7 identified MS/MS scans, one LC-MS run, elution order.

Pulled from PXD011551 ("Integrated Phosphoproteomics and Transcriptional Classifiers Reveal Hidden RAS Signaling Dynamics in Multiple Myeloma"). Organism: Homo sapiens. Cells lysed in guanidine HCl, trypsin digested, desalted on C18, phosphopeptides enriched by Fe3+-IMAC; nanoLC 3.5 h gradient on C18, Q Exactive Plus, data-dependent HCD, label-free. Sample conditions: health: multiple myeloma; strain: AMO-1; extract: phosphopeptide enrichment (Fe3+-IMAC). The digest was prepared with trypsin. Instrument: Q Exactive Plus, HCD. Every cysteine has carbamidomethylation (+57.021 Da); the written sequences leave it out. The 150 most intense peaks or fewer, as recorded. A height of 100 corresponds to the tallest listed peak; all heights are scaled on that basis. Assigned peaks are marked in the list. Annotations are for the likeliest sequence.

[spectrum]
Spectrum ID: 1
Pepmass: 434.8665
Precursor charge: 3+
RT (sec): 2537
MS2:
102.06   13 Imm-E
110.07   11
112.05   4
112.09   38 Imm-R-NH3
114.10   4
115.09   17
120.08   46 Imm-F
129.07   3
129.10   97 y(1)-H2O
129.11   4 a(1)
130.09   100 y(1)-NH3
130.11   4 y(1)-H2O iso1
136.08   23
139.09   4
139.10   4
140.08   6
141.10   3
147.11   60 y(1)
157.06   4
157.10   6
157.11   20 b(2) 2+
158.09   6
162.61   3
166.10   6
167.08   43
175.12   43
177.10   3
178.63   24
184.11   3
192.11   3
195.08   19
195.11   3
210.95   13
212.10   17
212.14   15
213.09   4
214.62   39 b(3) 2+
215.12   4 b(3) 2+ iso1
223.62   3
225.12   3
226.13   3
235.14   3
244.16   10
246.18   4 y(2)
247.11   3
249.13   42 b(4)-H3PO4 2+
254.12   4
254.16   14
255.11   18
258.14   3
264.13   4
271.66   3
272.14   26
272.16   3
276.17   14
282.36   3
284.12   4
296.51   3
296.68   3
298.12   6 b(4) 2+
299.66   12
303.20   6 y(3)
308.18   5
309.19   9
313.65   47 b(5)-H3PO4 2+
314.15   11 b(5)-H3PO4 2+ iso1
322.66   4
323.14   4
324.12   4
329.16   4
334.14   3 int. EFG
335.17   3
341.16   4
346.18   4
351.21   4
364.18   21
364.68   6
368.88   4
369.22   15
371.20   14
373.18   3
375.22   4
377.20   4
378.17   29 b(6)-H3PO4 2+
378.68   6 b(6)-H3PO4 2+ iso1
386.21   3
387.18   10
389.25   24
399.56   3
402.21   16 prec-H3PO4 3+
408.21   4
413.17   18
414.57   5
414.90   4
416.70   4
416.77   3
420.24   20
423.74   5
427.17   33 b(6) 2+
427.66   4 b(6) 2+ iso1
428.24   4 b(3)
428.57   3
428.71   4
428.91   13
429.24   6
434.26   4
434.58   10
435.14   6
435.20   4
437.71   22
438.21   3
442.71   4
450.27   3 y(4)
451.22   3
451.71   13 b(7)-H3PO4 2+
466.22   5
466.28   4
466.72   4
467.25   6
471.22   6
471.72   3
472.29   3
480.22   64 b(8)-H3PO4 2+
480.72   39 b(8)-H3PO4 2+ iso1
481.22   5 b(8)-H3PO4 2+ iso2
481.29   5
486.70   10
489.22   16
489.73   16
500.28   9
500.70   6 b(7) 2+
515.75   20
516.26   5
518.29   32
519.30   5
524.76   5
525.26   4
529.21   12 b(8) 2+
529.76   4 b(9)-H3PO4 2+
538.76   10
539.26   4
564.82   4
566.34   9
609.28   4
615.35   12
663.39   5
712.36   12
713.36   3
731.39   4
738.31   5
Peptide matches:
1. RRDS(+79.97)EEFGVK	99%
Backbone bonds with an ion: 7 of 9
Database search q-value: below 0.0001
Precursor neutral mass: 1301.578 Da

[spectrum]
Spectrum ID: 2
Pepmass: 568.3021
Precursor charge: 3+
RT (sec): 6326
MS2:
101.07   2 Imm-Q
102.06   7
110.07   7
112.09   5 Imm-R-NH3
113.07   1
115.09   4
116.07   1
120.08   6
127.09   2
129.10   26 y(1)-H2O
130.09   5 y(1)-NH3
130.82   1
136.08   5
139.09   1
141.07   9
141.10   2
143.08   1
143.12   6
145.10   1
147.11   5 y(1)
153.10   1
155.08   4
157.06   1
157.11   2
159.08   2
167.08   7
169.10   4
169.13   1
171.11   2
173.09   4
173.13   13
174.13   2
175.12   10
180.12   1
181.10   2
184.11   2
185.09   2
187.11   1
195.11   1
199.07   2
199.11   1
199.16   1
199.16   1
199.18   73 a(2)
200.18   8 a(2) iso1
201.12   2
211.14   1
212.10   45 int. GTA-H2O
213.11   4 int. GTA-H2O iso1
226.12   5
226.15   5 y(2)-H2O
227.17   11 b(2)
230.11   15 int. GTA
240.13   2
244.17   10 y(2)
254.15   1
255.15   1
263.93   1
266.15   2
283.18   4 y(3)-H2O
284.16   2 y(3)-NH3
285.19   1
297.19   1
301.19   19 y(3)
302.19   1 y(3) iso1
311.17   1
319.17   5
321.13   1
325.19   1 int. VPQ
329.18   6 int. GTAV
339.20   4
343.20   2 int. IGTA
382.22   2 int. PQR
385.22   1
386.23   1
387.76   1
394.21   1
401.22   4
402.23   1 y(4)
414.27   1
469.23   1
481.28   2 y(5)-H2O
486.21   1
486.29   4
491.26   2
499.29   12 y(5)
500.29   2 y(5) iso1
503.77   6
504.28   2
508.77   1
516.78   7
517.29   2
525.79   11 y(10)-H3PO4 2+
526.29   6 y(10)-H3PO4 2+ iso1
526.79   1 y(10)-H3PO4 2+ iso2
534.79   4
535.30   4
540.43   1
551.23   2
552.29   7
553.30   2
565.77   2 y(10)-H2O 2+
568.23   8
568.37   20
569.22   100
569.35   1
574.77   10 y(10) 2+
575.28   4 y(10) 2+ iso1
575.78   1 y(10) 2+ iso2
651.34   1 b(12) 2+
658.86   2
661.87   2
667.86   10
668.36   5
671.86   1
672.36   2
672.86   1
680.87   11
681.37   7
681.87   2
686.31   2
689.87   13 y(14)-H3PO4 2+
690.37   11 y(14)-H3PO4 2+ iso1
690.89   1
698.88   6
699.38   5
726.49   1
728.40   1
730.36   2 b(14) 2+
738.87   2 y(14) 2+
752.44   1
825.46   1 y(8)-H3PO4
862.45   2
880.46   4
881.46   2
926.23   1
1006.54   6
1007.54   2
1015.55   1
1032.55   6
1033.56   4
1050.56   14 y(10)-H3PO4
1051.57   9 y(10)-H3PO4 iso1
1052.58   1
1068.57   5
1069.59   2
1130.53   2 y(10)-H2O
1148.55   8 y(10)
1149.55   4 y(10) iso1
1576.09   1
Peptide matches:
1. LIGTAVPQRTS(+79.97)PTGPK	90%
2. LIGTAVPQRT(+79.97)SPTGPK	10%
Backbone bonds with an ion: 7 of 15
Precursor neutral mass: 1701.884 Da

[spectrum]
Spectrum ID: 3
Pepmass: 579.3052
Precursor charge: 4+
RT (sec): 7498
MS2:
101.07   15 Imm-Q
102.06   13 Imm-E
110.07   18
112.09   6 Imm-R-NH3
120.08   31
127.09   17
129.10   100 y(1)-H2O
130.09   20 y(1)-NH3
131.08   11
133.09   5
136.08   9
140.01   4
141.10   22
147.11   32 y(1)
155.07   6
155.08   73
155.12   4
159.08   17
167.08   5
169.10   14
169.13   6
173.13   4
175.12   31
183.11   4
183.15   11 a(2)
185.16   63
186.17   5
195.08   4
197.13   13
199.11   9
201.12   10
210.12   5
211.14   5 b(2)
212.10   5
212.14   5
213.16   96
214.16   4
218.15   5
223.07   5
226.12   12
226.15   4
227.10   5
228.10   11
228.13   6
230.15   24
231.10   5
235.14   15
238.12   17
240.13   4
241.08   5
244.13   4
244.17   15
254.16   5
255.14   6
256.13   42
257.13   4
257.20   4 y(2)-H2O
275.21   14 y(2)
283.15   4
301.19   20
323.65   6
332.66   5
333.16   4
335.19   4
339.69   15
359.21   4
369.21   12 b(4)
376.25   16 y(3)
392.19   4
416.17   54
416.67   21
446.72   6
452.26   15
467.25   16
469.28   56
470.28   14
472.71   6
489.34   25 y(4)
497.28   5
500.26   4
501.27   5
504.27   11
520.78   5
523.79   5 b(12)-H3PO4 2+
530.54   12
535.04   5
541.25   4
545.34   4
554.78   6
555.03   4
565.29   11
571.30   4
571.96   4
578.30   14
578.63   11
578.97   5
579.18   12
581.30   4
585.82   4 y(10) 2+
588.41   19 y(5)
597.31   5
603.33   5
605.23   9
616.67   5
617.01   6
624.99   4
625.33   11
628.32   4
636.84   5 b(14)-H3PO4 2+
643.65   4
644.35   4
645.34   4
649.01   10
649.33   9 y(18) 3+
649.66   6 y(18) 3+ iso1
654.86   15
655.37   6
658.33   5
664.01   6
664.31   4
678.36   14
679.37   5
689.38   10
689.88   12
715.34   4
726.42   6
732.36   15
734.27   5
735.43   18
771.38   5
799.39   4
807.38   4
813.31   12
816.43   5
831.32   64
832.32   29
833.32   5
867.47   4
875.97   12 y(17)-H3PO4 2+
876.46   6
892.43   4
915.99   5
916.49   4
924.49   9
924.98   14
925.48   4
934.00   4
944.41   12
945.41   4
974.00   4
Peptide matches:
1. IPGTPGAGGRLS(+79.97)PENNQVLTKK	90%
Backbone bonds with an ion: 8 of 21
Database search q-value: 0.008
Precursor neutral mass: 2313.192 Da

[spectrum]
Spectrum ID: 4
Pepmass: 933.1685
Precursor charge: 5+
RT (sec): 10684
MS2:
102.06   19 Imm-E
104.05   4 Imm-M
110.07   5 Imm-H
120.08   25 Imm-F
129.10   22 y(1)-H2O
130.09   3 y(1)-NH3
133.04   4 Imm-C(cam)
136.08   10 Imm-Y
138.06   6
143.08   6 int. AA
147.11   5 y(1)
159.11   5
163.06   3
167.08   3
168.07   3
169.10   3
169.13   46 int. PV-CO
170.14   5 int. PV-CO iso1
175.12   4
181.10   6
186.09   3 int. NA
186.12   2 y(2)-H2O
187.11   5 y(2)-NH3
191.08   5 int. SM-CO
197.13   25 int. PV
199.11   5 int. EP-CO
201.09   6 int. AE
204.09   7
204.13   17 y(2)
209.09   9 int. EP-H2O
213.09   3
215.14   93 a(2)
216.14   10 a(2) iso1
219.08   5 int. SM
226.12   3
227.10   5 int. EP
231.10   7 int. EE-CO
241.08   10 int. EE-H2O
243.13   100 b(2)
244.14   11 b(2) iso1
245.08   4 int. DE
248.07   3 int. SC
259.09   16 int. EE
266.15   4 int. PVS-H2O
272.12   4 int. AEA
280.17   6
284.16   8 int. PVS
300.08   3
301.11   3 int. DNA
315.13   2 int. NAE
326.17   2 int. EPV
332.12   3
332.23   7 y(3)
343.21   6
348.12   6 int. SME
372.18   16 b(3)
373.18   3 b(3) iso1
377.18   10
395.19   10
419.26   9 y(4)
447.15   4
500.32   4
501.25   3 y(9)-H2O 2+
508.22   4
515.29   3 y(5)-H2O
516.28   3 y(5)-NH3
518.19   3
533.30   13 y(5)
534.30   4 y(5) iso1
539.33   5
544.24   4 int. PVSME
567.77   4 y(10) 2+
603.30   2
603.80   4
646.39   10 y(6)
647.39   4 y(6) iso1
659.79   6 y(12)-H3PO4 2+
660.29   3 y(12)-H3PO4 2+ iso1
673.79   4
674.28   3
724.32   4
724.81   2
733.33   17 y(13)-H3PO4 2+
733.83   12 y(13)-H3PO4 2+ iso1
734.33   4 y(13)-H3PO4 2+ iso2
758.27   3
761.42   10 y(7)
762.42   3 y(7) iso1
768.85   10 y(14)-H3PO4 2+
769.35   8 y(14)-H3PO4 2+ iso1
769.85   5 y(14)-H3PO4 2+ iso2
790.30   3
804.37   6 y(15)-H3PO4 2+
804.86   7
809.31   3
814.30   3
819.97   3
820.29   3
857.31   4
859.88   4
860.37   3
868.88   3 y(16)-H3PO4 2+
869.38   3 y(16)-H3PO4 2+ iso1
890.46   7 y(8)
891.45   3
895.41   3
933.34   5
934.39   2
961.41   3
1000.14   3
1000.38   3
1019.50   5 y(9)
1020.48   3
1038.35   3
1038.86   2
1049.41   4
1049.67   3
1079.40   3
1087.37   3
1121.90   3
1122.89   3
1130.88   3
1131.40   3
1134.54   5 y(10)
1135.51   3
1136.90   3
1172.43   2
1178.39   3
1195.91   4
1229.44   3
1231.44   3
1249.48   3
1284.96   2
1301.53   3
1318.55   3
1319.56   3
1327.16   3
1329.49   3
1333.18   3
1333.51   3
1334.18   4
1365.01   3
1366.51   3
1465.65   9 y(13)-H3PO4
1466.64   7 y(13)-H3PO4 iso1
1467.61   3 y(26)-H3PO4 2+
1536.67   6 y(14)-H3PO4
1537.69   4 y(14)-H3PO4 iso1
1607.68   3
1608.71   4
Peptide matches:
1. IEEPVSMEMDNHMSDKDESCYDNAEAAFS(+79.97)DDEEDLNSKGK	90%
Backbone bonds with an ion: 12 of 39
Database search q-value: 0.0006
Precursor neutral mass: 4660.806 Da

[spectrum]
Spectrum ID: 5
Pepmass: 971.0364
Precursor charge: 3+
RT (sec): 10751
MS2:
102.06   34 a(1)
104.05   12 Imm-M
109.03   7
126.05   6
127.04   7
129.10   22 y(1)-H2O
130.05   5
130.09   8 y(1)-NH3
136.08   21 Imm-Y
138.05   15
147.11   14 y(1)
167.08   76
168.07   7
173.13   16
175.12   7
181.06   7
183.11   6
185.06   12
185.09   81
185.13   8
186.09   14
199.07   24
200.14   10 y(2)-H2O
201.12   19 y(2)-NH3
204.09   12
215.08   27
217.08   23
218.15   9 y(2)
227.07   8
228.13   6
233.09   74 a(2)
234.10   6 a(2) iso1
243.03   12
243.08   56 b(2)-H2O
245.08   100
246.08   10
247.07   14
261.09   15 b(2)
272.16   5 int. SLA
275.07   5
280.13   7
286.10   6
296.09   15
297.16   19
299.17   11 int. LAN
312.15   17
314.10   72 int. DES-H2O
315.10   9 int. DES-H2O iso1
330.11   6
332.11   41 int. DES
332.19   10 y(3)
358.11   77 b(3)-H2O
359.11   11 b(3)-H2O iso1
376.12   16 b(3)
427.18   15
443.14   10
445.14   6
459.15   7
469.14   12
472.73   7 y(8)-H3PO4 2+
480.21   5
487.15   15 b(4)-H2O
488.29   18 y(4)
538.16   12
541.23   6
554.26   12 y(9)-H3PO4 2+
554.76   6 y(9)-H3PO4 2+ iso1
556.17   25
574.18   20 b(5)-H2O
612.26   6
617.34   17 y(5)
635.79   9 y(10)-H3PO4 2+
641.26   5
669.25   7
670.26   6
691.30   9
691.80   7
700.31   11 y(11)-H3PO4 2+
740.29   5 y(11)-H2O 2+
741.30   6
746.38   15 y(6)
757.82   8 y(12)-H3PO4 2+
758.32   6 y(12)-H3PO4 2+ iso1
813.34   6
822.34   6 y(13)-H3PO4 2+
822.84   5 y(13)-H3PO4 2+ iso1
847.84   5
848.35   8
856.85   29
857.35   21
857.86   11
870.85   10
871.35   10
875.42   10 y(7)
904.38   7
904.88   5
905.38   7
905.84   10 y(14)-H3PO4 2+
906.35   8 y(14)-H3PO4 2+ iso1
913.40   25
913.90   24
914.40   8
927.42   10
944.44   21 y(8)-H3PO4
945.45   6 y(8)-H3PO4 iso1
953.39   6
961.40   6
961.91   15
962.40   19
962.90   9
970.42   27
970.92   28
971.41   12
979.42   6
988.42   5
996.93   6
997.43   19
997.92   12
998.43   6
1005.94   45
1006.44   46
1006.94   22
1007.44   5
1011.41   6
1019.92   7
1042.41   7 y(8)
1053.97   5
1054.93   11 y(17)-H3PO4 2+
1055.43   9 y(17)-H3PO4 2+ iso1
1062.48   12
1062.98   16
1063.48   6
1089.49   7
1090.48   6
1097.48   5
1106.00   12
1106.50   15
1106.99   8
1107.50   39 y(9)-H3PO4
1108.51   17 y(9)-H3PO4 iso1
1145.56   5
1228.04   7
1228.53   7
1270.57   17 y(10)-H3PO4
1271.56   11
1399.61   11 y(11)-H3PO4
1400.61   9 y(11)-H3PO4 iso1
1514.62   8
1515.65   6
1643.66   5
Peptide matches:
1. EMDESLANLS(+79.97)EDEYYS(+79.97)EEERNAK	95%
Backbone bonds with an ion: 10 of 22
Precursor neutral mass: 2910.087 Da

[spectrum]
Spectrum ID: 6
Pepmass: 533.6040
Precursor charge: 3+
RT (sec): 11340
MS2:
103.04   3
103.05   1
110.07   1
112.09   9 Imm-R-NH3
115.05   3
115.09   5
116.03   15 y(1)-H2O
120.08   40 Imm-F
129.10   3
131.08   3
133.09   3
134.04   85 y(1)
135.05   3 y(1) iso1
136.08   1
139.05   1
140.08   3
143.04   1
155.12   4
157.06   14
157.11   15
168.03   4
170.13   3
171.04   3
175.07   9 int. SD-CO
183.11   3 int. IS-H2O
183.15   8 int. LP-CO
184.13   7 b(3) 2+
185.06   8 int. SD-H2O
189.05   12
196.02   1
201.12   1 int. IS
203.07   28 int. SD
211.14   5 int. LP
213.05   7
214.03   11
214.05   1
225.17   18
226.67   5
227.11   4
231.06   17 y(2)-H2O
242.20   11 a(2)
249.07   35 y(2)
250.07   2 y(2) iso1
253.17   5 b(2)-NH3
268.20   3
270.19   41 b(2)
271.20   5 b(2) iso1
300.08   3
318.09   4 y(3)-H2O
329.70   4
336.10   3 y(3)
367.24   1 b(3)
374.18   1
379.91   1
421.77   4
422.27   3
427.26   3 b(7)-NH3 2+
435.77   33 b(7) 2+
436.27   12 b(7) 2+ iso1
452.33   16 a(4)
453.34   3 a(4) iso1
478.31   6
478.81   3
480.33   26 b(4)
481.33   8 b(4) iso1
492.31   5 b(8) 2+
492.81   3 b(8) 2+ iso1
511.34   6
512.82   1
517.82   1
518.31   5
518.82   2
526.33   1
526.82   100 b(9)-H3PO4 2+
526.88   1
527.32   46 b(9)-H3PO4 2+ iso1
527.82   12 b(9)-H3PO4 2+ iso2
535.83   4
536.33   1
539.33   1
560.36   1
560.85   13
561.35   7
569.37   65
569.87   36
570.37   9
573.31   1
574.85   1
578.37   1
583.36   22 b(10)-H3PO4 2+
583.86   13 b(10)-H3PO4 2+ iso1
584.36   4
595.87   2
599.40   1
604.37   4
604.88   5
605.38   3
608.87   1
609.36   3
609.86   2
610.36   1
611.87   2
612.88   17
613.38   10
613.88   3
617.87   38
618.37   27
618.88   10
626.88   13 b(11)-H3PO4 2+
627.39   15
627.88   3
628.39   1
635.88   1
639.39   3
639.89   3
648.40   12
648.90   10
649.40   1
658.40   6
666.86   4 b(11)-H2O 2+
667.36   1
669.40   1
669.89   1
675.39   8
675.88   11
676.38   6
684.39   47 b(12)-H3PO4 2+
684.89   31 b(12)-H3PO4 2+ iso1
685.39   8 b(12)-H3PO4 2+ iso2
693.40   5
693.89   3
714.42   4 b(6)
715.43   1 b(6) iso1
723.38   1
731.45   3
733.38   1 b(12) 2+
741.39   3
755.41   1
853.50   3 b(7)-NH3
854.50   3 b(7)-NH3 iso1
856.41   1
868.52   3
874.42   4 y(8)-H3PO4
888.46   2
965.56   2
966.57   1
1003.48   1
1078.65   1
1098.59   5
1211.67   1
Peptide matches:
1. RLPIFSRLS(+79.97)ISDD	99%
Backbone bonds with an ion: 9 of 12
Precursor neutral mass: 1597.790 Da

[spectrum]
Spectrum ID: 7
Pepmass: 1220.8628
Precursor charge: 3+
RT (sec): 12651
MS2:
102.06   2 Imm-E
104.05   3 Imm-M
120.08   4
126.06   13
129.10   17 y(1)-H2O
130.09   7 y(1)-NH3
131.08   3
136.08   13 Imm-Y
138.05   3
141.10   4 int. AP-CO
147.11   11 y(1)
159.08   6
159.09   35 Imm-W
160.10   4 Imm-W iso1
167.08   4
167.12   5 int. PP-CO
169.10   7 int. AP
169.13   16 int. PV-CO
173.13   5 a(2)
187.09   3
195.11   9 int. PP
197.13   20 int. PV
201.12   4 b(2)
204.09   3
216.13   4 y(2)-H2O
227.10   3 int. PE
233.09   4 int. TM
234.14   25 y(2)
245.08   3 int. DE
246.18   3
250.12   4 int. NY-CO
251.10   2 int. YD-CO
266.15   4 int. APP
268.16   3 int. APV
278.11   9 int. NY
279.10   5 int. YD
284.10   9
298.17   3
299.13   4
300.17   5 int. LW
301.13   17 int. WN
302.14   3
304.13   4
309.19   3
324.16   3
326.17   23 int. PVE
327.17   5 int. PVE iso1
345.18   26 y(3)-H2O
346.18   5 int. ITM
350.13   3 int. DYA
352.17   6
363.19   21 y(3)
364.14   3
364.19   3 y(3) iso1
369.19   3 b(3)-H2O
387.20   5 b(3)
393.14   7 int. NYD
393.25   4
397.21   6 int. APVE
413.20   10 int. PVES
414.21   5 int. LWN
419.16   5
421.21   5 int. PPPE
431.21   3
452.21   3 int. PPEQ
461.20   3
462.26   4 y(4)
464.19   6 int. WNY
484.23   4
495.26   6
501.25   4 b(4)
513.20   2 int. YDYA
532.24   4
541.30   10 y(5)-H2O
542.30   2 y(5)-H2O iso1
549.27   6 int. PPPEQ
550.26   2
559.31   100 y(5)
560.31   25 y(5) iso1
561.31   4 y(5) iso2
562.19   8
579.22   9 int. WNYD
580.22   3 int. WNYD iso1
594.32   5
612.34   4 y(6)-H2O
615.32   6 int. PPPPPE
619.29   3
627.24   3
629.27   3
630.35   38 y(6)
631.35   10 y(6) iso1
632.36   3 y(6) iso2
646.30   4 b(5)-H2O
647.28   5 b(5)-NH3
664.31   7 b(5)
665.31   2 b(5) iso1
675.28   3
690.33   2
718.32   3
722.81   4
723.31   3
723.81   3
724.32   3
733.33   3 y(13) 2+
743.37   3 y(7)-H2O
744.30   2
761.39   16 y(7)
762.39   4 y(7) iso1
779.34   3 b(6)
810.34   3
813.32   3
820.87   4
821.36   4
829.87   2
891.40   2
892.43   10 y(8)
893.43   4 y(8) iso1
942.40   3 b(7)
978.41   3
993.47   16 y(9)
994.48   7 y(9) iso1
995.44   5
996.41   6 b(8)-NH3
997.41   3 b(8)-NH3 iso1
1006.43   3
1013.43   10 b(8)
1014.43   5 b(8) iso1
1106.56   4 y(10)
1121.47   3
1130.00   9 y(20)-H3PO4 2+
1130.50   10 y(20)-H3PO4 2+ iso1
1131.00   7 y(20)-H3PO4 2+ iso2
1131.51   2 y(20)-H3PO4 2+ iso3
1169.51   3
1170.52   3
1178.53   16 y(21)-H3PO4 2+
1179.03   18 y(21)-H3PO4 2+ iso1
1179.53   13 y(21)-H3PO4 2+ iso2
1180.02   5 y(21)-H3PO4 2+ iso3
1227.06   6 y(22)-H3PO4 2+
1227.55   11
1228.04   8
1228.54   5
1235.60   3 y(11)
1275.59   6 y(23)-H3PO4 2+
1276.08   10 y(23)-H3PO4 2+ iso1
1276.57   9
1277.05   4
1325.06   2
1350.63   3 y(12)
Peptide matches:
1. SLWNYDYAPPPPPEQCLS(+79.97)DDEITMMAPVESK	99%
Backbone bonds with an ion: 20 of 30
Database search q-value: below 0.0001
Precursor neutral mass: 3659.567 Da